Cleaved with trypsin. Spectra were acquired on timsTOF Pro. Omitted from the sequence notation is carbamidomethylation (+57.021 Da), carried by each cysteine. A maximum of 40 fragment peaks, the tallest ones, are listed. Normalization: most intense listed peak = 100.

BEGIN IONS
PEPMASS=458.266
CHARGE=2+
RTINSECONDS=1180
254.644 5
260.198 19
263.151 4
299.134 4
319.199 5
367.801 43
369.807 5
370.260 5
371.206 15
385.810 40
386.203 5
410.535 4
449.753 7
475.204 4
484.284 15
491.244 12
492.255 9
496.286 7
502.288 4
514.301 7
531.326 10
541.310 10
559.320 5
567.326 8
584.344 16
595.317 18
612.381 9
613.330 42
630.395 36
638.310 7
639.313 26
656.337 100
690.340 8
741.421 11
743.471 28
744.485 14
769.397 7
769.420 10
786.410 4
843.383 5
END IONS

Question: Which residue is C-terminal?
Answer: Lysine, symbol K.

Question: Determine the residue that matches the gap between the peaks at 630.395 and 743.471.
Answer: The spacing of 113.076 matches leucine or isoleucine (L/I), whose residue mass is 113.084.

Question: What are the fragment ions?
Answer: y2 260.198; VRD internal 371.206; parent-NH3²⁺ 449.753; y4-NH3 514.301; y4 531.326; b4 541.310; y5-H2O 612.381; y5 630.395; b5-NH3 639.313; b5 656.337; y6 743.471; b6 769.420

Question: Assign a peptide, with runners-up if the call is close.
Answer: [Carbamyl]-EIVRDIK
Confidence in the match: 0.85